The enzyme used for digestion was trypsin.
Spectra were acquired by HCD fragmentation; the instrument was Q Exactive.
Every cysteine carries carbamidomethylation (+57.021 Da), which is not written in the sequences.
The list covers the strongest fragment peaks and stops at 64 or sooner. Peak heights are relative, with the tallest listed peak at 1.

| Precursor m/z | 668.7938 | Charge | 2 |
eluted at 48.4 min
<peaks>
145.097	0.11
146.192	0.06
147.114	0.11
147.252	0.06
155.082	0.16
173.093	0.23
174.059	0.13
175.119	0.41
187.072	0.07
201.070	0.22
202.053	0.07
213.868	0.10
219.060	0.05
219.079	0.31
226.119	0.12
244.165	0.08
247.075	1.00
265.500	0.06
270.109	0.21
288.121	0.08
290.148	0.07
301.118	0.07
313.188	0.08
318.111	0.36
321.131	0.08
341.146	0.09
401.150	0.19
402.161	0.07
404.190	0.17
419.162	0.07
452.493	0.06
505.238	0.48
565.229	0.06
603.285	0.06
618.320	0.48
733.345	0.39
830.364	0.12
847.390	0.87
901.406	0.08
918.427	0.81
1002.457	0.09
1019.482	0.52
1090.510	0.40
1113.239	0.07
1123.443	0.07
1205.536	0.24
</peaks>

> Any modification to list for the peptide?
The answer is no.

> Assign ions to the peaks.
AT-CO internal 145.097, AT-H2O internal 155.082, AT internal 173.093, y1+ 175.119, DA internal 187.072, a2+ 219.079, b2+ 247.075, DAT-H2O internal 270.109, DAT internal 288.121, y2+ 290.148, b3+ 318.111, b4-H2O+ 401.150, TAND internal 402.161, y3+ 404.190, b4+ 419.162, y4+ 505.238, y5+ 618.320, y6+ 733.345, y7-NH3+ 830.364, y7+ 847.390, y8-NH3+ 901.406, y8+ 918.427, y9-NH3+ 1002.457, y9+ 1019.482, y10+ 1090.510, y11+ 1205.536

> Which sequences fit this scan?
MDATANDITNDR (confidence 99%)